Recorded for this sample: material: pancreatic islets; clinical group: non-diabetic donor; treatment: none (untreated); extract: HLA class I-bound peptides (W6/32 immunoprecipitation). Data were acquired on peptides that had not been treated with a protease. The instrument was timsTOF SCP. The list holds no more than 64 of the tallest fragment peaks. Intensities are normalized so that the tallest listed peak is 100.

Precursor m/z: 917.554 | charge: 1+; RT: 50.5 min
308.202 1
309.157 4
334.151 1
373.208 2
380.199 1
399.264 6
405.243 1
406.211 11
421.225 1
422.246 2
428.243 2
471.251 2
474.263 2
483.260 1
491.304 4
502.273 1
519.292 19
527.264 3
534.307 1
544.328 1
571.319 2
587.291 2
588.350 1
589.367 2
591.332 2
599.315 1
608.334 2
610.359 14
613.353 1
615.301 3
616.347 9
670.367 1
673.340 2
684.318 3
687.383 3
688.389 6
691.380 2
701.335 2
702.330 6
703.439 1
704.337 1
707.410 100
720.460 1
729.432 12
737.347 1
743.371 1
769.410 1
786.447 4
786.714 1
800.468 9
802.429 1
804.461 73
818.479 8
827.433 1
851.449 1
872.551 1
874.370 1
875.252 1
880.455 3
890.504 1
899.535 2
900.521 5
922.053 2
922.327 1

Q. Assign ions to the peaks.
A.
m/z 308.20: b3
m/z 309.16: int PPN
m/z 399.26: y4
m/z 405.24: b4
m/z 406.21: int PPPN
m/z 422.25: int PNPL
m/z 491.30: a5
m/z 502.27: b5-17
m/z 519.29: b5
m/z 588.35: a6
m/z 599.32: b6-17
m/z 610.36: y6
m/z 616.35: b6
m/z 707.41: y7
m/z 729.43: b7
m/z 800.47: b8
m/z 804.46: y8
m/z 899.54: precursor-18
m/z 900.52: precursor-17

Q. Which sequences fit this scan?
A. IPPPNPLAV (99%)

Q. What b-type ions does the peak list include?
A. b3, b4, b5, b6, b7 and b8.

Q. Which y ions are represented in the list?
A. y4, y6, y7 and y8.

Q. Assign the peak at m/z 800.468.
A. Identity of m/z 800.468: b8 - the first 8 residues (IPPPNPLA), charge 1+.

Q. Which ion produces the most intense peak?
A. The ion at m/z 707.410 is y7, corresponding to the last 7 residues (PPNPLAV), charge 1+.